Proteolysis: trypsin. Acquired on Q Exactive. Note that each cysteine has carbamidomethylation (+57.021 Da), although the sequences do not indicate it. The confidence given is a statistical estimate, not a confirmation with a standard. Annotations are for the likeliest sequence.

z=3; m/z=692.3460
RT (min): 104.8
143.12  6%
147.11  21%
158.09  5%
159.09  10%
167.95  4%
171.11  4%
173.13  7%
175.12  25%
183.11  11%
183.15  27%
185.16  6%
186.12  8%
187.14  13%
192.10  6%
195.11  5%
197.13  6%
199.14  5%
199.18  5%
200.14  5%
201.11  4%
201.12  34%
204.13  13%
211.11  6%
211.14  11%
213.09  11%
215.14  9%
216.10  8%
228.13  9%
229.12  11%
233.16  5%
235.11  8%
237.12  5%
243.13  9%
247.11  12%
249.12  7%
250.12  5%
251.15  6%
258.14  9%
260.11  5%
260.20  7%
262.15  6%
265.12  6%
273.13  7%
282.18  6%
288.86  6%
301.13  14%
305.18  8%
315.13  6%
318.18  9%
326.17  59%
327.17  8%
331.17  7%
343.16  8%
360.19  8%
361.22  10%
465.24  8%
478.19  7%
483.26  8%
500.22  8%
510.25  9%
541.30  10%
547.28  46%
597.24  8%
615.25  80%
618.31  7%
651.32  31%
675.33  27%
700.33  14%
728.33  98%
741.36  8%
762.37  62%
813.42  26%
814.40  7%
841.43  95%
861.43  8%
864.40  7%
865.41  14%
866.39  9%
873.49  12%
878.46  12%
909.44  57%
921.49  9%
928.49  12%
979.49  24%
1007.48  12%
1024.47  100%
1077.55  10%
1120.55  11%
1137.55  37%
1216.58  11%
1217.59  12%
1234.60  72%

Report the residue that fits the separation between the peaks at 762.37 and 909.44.
Between the peaks lies a gap of 147.07, matching phenylalanine (F), for which the residue mass is 147.07.

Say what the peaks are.
y9 = 1024.47 | b6 = 728.33 | b5 = 615.25 | y11 = 1234.60 | y7 = 762.37 | internal PLD = 326.17 | y8 = 909.44 | y5 = 547.28 | y10 = 1137.55 | internal DI-CO = 201.12 | internal LP-CO = 183.15 | y6 = 675.33 | y1 = 175.12 | a6 = 700.33 | b2 = 301.13 | y11-H2O 13C = 1217.59 | y11-H2O = 1216.58 | internal LP = 211.14 | internal DI = 229.12 | y3 = 361.22 | b5-H2O = 597.24 | internal SQ = 216.10 | internal FS = 235.11 | b4 = 500.22 | a2 = 273.13 | internal YQAD = 478.19 | y2 = 262.15 | y4-NH3^2 = 237.12 | y1-NH3 = 158.09

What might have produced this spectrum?
HYQADILPLDFSQGEVSR, probability 99%

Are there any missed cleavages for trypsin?
Missed sites: 0.

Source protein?
SERPINB (MEDL_1573, A0A8S3PWN8), residues 121 to 138 (other genes whose proteins hold it: 1).